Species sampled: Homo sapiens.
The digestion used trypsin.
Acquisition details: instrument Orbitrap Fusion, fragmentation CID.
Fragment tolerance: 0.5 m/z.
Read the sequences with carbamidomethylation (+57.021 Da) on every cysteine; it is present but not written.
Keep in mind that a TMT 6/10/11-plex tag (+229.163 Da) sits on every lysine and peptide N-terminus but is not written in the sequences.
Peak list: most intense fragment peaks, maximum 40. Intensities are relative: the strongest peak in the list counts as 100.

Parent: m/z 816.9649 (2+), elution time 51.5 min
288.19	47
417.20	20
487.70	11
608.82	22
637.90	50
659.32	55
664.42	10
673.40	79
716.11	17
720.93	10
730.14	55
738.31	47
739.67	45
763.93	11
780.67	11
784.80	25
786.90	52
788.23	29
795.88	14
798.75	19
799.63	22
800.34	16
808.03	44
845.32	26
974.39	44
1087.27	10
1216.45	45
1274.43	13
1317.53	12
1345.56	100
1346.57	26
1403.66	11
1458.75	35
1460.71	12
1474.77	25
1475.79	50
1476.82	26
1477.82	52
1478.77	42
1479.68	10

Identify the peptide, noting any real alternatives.
EKEELEEIR
Probability: 0.99

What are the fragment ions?
288.19 [y2] | 417.20 [y3] | 659.32 [y5] | 788.23 [y6] | 1274.43 [y8] | 637.90 [y8++] | 716.11 [b2] | 845.32 [b3] | 974.39 [b4] | 487.70 [b4++] | 1087.27 [b5] | 1216.45 [b6] | 608.82 [b6++] | 1345.56 [b7] | 673.40 [b7++] | 1458.75 [b8] | 1317.53 [a7] | 808.03 [precursor-H2O++] | 1346.57 [b7 13C]